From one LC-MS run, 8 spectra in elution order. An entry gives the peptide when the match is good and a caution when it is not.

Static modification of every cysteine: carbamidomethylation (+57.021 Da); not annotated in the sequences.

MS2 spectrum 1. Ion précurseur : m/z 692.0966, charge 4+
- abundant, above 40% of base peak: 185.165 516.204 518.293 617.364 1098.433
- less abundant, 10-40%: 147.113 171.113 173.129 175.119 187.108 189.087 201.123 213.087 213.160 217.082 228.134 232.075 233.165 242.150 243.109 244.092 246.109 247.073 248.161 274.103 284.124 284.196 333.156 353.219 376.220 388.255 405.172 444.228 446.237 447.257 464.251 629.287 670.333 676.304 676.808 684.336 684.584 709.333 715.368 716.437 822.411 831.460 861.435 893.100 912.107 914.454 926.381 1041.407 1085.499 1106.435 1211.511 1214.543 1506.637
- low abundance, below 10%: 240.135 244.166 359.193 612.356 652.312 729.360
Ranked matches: {"VIACVGETLEEREAGSTMDVVAAQTK selected as M+1": 0.90}
Theoretical neutral mass: 2763.3419 Da
Explained intensity: 41%
From protein: Triosephosphate isomerase, cytosolic (CTIMC, P48491)
Position in protein: 124-149
Peak identities:
* 147.113 = y1
* 185.165 = a2
* 213.160 = b2
* 242.150 = int(VAA)
* 246.109 = int(GST)
* 248.161 = y2
* 284.196 = b3
* 359.193 = y3-NH3
* 376.220 = y3
* 444.228 = b4
* 447.257 = y4
* 518.293 = y5
* 617.364 = y6
* 670.333 = b12-H2O 2+
* 716.437 = y7
* 729.360 = b7
* 831.460 = y8

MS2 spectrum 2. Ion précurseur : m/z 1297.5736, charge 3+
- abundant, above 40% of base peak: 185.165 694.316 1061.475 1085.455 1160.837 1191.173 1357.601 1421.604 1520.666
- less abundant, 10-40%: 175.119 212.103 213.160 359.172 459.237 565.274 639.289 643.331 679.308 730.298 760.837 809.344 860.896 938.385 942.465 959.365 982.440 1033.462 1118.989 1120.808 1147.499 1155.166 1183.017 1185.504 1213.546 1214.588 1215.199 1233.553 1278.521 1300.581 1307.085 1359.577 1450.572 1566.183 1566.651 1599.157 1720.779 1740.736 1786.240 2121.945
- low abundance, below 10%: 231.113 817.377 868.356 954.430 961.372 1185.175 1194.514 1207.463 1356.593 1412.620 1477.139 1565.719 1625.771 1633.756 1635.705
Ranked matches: {"VIPNFM(+15.99)CQGGDFTKGN(+0.98)GTGGESIYGAKFEDENFER selected as M+2": 0.40, "VIPN(+0.98)FM(+15.99)CQGGDFTKGNGTGGESIYGAKFEDENFER selected as M+2": 0.10}
Peak identities (top candidate):
* 175.119 = y1
* 185.165 = a2
* 213.160 = b2
* 359.172 = int(PNF)
* 565.274 = y4
* 694.316 = y5
* 809.344 = y6
* 938.385 = y7
* 1085.455 = y8
* 1213.546 = y9

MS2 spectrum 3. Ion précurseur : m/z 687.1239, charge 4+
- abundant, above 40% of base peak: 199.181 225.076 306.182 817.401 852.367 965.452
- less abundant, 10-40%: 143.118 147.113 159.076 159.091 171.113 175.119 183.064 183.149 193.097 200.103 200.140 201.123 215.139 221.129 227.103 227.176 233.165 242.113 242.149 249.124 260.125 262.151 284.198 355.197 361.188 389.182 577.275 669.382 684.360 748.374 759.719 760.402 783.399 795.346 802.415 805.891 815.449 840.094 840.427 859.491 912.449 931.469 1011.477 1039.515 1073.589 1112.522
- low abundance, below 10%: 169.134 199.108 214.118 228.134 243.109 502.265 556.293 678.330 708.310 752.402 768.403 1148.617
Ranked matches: {"LLGIAPEKVNVN(+0.98)GGAVSLGHPLGCSGAR selected as M+1": 0.80}
Peak identities:
* 175.119 = y1
* 199.181 = a2
* 227.176 = b2
* 228.134 = int(GAV)
* 242.149 = int(GIA)
* 284.198 = b3
* 355.197 = int(PEK)
* 684.360 = y21 3+
* 748.374 = y16 2+
* 759.719 = y23 3+
* 783.399 = y24 3+
* 805.891 = y17 2+
* 817.401 = y8
* 840.094 = y26 3+
* 840.427 = y26 3+ M+1
* 912.449 = y19 2+
* 1011.477 = y10

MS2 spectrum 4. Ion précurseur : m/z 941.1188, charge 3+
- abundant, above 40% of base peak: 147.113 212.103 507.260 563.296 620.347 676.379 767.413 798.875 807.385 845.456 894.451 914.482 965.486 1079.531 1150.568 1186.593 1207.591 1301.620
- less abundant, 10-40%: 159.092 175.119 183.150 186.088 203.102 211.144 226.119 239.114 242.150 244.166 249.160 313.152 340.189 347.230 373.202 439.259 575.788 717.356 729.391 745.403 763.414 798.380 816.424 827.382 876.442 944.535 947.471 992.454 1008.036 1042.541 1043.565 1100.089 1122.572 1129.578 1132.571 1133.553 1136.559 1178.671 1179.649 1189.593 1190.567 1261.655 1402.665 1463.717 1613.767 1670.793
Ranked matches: {"HTGPGILSMANAGPNTN(+0.98)GSQFFICTVK selected as M+1": 0.90}
Theoretical neutral mass: 2819.3371 Da
Explained intensity: 70%
Peak identities:
* 147.113 = y1
* 186.088 = int(AN)
* 212.103 = int(PN)
* 226.119 = int(AGP)
* 239.114 = b2
* 313.152 = int(PNT)
* 347.230 = y3
* 373.202 = b8-H2O 2+
* 507.260 = y4
* 563.296 = b6
* 575.788 = b12 2+
* 620.347 = y5
* 676.379 = b7
* 745.403 = b8-H2O
* 763.414 = b8
* 767.413 = y6
* 798.380 = y14-H2O 2+
* 798.875 = y14-NH3 2+
* 807.385 = y14 2+
* 827.382 = y15-NH3 2+
* 876.442 = b9-H2O
* 894.451 = b9
* 914.482 = y7
* 947.471 = b10-H2O
* 965.486 = b10
* 1042.541 = y8
* 1079.531 = b11
* 1122.572 = a12
* 1129.578 = y9
* 1150.568 = b12
* 1186.593 = y10
* 1190.567 = b13-NH3
* 1207.591 = b13
* 1301.620 = y11
* 1402.665 = y12
* 1613.767 = y14
* 1670.793 = y15

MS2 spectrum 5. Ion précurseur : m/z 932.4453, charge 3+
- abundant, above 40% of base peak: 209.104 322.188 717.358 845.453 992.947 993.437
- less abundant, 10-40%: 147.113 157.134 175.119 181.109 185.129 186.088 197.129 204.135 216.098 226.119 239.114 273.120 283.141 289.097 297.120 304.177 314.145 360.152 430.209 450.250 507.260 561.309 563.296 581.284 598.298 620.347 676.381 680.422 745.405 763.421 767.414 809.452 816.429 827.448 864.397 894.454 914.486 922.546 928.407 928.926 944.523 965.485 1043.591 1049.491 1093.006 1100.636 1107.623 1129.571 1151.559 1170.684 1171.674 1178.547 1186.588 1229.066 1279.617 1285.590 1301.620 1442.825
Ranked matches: {"HTGPGILSMAN(+0.98)AGANTN(+0.98)GSQFFICTVK": 0.95}
Theoretical neutral mass: 2794.3055 Da
Precursor mass error: +3.1 ppm
Explained intensity: 25%
Peak identities:
* 147.113 = y1
* 239.114 = b2
* 273.120 = int(GSQ)
* 314.145 = int(AGAN)
* 507.260 = y4
* 563.296 = b6
* 620.347 = y5
* 676.381 = b7
* 745.405 = b8-H2O
* 763.421 = b8
* 767.414 = y6
* 894.454 = b9
* 914.486 = y7
* 965.485 = b10
* 1129.571 = y9
* 1151.559 = b12
* 1186.588 = y10
* 1279.617 = b14
* 1301.620 = y11

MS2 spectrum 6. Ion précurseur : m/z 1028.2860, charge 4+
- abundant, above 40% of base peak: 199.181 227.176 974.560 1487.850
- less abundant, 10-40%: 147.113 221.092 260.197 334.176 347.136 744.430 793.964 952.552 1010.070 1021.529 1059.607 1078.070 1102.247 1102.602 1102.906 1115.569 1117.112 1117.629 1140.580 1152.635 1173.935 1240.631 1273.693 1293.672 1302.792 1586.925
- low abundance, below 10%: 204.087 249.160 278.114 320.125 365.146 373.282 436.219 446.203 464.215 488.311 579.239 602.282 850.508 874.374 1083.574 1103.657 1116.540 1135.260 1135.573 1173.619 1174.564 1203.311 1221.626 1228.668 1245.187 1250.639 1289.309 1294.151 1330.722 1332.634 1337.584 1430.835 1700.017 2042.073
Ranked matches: {"IIYGGSVNGGNCKELGGQADVDGFLVGGASLKPEFIDIIK selected as M+2": 0.40, "IIYGGSVN(+0.98)GGNCKELGGQADVDGFLVGGASLKPEFIDIIK selected as M+1": 0.40, "IIYGGSVNGGN(+0.98)CKELGGQADVDGFLVGGASLKPEFIDIIK selected as M+1": 0.05}
From protein: Triosephosphate isomerase, cytosolic (CTIMC, P48491)
Position in protein: 207-246
Peak identities (top candidate):
* 147.113 = y1
* 199.181 = a2
* 221.092 = int(YG)
* 227.176 = b2
* 260.197 = y2
* 278.114 = int(YGG)
* 320.125 = int(DGF)
* 334.176 = int(IYG)
* 365.146 = int(YGGS)
* 373.282 = y3
* 488.311 = y4
* 602.282 = int(PEFID)
* 744.430 = y14 2+
* 793.964 = y15 2+
* 850.508 = y16 2+
* 952.552 = y18 2+
* 974.560 = y8
* 1010.070 = y19 2+
* 1059.607 = y20 2+
* 1102.247 = y32 3+
* 1117.112 = y21 2+
* 1152.635 = y22 2+
* 1245.187 = y24 2+
* 1273.693 = y25 2+
* 1302.792 = y11
* 1430.835 = y13
* 1487.850 = y14
* 1586.925 = y15
* 1700.017 = y16

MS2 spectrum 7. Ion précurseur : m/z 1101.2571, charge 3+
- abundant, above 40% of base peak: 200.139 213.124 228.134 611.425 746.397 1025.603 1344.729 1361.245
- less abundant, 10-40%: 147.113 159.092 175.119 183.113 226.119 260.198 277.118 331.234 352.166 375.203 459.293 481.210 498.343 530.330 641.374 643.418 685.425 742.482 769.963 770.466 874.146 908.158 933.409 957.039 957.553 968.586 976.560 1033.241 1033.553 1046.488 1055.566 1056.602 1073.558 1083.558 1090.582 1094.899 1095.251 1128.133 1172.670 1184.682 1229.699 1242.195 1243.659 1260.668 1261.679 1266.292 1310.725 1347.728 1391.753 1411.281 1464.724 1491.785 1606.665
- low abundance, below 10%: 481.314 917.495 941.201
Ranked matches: {"GFFEVTHDITQLTSADFLRGPGVQTPVIVR selected as M+1": 0.90}
Theoretical neutral mass: 3299.7303 Da
Explained intensity: 25%
Peak identities:
* 175.119 = y1
* 352.166 = b3
* 481.210 = b4
* 769.963 = y14 2+
* 770.466 = y14 2+ M+1
* 933.409 = b8
* 957.039 = y18 2+
* 968.586 = y9
* 1046.488 = b9
* 1094.899 = parent-H2O 3+
* 1095.251 = parent-NH3 3+
* 1128.133 = y21 2+
* 1184.682 = y22 2+
* 1242.195 = y23 2+
* 1310.725 = y24 2+
* 1361.245 = y25 2+

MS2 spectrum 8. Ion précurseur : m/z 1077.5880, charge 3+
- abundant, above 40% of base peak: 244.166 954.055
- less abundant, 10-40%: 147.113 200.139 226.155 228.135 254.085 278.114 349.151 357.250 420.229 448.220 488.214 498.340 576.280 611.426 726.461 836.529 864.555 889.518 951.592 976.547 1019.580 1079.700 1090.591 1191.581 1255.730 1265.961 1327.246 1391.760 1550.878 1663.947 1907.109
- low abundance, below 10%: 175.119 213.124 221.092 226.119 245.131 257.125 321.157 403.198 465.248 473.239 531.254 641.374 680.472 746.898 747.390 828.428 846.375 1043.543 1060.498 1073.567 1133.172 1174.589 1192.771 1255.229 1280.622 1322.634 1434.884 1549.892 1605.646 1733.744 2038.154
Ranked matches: {"VGYGAQGSGSTLIMPFLDNQLKSPSPLLLPK selected as M+2": 0.99}
Theoretical neutral mass: 3227.7264 Da
Explained intensity: 58%
From protein: Proteasome subunit beta type-1 (PBF1, P42742)
Position in protein: 139-169
Peak identities:
* 147.113 = y1
* 221.092 = int(GY)
* 226.155 = y2-H2O
* 244.166 = y2
* 245.131 = int(IM)
* 257.125 = int(GAQ)
* 278.114 = int(GYG)
* 349.151 = int(GYGA)
* 357.250 = y3
* 448.220 = b5
* 473.239 = int(PFLD)
* 576.280 = b6
* 680.472 = y6
* 846.375 = b10-H2O
* 864.555 = y8
* 951.592 = y9
* 954.055 = y17 2+
* 1019.580 = y18 2+
* 1060.498 = b12-H2O
* 1079.700 = y10
* 1174.589 = b13-NH3
* 1192.771 = y11
* 1255.229 = y23 2+
* 1255.730 = y23 2+ M+1
* 1322.634 = b14
* 1327.246 = y25 2+
* 1434.884 = y13
* 1549.892 = y14
* 1907.109 = y17
* 2038.154 = y18

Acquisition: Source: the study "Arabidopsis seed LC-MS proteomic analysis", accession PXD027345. The specimen is from Arabidopsis thaliana. Cleavage enzyme: trypsin. Instrument: Q Exactive HF (fragmentation by HCD).